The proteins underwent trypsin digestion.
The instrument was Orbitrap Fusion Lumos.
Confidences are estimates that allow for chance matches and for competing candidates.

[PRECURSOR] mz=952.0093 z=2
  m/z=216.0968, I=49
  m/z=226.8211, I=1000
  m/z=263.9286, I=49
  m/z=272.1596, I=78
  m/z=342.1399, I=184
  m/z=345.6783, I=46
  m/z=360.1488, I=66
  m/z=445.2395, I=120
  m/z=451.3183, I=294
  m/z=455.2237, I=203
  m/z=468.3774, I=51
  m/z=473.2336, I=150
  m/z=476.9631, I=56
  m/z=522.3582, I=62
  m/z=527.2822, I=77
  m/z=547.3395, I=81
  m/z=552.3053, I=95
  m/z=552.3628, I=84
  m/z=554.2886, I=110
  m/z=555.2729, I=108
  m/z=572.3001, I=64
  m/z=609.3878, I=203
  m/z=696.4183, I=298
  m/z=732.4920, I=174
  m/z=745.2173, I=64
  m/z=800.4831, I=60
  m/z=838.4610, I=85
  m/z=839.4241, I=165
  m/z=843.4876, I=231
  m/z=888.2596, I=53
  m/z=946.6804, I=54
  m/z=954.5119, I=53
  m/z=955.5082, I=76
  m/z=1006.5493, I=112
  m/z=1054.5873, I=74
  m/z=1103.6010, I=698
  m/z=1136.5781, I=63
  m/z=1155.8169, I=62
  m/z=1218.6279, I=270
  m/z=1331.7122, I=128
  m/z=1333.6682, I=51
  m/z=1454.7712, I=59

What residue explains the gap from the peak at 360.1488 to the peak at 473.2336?
The residue matching the gap of 113.0848 is leucine or isoleucine (L/I), residue mass 113.0841.

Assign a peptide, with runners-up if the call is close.
- SNTGLVIDPYFSGTK(tmtpro) (confidence 0.99)

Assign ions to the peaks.
216.0968: NT internal
272.1596: TGL internal
342.1399: b4-H2O
360.1488: b4
445.2395: a5
451.3183: y1
455.2237: b5-H2O
473.2336: b5
552.3053: y7++
552.3628: y2
554.2886: b6-H2O
555.2729: b6-NH3
572.3001: b6
609.3878: y3
696.4183: y4
843.4876: y5
1006.5493: y6
1103.6010: y7
1218.6279: y8
1331.7122: y9